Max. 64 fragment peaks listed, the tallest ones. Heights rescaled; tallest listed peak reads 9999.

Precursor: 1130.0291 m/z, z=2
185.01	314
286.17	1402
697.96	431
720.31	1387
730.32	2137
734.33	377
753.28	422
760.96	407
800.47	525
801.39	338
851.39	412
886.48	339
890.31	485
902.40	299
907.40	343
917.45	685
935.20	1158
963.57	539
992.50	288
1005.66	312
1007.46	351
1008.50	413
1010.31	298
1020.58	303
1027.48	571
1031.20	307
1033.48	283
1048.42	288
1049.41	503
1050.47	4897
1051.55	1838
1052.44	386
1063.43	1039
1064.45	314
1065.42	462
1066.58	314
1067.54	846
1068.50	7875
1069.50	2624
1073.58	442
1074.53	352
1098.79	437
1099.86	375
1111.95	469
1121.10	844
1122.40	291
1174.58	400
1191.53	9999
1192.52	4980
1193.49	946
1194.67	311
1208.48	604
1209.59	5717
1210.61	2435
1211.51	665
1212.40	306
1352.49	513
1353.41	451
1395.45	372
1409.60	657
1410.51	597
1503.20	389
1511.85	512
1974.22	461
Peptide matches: no peptide assigned
Observed mass: 2258.044 Da

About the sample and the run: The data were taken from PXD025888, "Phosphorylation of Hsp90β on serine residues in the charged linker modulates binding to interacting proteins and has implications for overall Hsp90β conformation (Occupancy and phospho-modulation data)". organism=Homo sapiens. The instrument used was Orbitrap Fusion. Fragment tolerance: 0.5 m/z.